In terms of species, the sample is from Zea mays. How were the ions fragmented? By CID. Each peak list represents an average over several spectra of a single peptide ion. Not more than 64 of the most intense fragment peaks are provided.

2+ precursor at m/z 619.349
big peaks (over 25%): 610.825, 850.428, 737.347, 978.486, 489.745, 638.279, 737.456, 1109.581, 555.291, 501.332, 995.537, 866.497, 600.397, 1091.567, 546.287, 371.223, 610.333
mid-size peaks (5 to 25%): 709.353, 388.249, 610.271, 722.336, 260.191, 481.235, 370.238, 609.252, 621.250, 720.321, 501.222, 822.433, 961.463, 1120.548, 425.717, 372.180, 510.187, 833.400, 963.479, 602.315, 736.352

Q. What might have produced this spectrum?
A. KNEEHVIQIK (0.99)

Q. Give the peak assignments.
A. y(2) 260.191, y(3)-H2O 370.238, y(3)-NH3 371.223, b(3) 372.180, y(3) 388.249, b(7)²⁺ 425.717, b(8)-NH3²⁺ 481.235, b(8)²⁺ 489.745, b(4) 501.222, y(4) 501.332, int NEEH 510.187, b(9)²⁺ 546.287, y(9)²⁺ 555.291, y(5) 600.397, precursor-H2O²⁺ 610.333, precursor-NH3²⁺ 610.825, b(5)-NH3 621.250, b(5) 638.279, a(6) 709.353, b(6)-NH3 720.321, b(6) 737.347, y(6) 737.456, a(7) 822.433, b(7)-NH3 833.400, b(7) 850.428, y(7) 866.497, b(8)-NH3 961.463, b(8) 978.486, y(8) 995.537, b(9) 1091.567, y(9) 1109.581

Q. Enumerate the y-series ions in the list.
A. y2, y3, y4, y5, y6, y7, y8 and y9.

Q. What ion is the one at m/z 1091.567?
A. m/z 1091.567 corresponds to b(9), i.e. the first 9 residues (KNEEHVIQI), charge 1+.